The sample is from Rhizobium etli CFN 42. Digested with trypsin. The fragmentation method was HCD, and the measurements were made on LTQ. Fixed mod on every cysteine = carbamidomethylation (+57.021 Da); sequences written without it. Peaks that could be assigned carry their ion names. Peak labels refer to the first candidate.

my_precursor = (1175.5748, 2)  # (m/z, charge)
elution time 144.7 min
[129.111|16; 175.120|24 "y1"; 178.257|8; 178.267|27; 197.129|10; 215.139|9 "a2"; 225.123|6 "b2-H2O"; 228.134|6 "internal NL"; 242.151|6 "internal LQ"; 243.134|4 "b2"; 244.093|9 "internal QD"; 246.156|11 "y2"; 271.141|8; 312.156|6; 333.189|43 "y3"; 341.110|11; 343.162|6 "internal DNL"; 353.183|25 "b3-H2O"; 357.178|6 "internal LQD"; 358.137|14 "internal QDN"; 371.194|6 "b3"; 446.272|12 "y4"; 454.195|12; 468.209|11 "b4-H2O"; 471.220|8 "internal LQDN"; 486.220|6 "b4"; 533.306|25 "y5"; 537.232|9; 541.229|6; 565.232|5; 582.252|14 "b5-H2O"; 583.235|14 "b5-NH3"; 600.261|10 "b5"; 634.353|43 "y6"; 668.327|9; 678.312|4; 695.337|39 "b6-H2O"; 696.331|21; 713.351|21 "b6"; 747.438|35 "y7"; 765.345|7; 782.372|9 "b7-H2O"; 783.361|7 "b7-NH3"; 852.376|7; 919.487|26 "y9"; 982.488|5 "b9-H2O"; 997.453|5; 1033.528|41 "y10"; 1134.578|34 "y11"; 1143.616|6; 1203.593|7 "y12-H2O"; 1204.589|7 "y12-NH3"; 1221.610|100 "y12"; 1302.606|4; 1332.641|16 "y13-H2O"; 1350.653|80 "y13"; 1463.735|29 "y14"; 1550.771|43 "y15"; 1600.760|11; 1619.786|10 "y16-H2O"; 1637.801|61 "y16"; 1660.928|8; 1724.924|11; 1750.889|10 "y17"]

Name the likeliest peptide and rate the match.
ELQDNLSSLESTNGDITSLSAR [0.99]

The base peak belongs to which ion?
Peak at m/z 1221.610, assigned y12: the last 12 residues (STNGDITSLSAR), charge 1+.

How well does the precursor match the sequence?
The calculated value is m/z 1175.5721, and the resulting error is +2.3 ppm.